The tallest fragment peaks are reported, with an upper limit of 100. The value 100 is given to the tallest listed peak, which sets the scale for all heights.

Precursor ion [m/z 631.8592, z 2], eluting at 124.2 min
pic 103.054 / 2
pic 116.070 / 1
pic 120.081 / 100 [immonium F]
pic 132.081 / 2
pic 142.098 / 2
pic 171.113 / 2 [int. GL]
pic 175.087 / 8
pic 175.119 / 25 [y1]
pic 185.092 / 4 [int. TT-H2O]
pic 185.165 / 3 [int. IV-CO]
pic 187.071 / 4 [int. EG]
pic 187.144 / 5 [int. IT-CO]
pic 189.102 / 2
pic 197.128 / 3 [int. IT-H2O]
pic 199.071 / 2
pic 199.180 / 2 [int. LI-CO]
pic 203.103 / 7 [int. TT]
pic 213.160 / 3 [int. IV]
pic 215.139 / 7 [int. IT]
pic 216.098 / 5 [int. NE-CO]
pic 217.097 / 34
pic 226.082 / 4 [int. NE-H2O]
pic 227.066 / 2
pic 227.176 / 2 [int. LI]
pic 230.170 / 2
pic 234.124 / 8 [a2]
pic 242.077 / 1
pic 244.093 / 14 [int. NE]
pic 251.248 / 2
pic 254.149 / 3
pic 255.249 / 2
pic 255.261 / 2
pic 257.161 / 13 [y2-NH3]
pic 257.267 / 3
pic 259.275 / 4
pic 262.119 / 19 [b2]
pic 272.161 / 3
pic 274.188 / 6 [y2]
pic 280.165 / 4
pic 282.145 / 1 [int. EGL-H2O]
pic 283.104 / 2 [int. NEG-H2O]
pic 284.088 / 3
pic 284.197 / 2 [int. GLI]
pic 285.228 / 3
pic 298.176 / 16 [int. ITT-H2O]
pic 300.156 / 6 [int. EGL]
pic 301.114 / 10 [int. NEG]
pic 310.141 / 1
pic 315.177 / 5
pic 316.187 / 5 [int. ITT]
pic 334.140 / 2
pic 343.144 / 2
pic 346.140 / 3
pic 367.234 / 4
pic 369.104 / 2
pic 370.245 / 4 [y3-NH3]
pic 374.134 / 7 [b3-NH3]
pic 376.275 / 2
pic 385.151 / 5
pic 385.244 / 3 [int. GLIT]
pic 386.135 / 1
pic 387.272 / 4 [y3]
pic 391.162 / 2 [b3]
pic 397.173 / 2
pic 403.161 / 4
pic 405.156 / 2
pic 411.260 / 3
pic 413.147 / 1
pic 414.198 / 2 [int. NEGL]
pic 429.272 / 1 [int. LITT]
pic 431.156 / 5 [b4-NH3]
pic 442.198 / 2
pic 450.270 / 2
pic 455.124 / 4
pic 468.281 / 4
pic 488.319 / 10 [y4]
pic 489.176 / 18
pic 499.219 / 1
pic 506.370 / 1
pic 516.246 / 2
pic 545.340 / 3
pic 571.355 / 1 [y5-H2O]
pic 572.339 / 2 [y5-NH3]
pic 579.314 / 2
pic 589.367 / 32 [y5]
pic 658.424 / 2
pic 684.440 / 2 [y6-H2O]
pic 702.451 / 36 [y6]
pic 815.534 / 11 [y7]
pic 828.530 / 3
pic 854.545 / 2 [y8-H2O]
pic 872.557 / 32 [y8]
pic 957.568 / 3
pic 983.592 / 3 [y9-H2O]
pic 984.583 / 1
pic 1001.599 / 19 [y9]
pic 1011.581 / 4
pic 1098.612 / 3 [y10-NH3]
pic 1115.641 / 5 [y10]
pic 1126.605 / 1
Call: FNEGLITTIVR
How sure: confident
Modifications: none; Elemental formula: C57H95N15O17; Calculated mass: 1261.7030 Da; Mass error: +0.6 ppm; Backbone bonds with an ion: 10 of 10; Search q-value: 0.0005

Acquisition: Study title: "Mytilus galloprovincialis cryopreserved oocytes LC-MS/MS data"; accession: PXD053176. Source organism: Mytilus galloprovincialis. Recorded for this sample: material: oocytes; multiplexed conditions: seawater control, DMSO 1.5 M, ethylene glycol 1.5 M, each cryoprotectant with flash freezing or monitored slow freezing; fraction: 4. Enzymatic digestion was performed using trypsin. Source instrument: LTQ Orbitrap Elite.